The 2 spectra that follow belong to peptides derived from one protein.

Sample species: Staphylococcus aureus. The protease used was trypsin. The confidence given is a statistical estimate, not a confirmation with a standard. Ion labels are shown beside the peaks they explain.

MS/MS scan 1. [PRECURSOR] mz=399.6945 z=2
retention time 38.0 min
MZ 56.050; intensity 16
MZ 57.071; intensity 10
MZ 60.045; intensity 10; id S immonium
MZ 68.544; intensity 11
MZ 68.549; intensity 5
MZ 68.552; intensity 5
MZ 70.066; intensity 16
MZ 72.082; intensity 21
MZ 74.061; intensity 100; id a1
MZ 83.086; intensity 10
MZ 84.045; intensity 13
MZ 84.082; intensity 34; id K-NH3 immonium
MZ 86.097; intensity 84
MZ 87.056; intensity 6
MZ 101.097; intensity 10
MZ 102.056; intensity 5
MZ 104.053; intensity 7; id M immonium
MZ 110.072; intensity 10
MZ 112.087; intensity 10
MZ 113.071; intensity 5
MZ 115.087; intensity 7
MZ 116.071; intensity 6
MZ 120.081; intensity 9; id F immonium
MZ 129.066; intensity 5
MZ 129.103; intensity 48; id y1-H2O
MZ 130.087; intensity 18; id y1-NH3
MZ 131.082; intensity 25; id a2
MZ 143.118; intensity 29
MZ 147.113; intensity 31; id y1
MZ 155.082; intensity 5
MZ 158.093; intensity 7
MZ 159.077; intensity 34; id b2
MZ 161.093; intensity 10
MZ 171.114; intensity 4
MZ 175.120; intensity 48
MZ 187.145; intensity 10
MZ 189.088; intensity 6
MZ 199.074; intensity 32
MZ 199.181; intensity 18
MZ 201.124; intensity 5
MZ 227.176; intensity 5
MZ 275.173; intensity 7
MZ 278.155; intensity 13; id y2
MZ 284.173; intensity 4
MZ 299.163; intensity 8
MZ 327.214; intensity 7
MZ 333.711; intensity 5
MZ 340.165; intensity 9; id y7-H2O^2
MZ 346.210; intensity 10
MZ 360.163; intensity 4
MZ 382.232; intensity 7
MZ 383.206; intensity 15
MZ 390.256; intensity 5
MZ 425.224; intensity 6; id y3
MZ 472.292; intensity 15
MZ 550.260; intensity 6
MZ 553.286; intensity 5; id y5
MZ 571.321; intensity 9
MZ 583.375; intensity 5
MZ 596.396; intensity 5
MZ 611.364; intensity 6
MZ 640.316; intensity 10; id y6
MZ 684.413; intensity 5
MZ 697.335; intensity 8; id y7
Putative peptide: TGSGAFMK
Confidence in the match: 0.99

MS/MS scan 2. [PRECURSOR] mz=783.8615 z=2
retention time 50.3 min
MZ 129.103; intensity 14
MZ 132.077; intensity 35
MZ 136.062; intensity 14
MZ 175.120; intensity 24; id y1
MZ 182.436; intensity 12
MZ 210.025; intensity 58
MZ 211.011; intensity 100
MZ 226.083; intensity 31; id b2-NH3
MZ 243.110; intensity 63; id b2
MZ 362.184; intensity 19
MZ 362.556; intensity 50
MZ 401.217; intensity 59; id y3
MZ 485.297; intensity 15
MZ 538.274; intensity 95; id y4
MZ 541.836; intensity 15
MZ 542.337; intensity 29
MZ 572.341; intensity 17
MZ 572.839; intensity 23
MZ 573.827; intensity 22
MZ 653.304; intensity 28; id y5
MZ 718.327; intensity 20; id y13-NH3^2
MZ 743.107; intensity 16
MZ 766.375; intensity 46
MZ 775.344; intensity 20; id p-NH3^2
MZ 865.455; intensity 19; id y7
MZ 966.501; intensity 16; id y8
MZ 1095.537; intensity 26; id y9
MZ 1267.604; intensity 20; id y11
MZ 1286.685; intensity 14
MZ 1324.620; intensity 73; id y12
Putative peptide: NQGGDETVIDHPER
Confidence in the match: 0.99

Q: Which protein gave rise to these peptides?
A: Pyrimidine-nucleoside phosphorylase (pdp, Q99SC3).

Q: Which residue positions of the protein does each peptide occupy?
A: TGSGAFMK (202-209), NQGGDETVIDHPER (315-328).

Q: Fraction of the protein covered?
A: Sequence coverage is 5% (22 of 433 residues).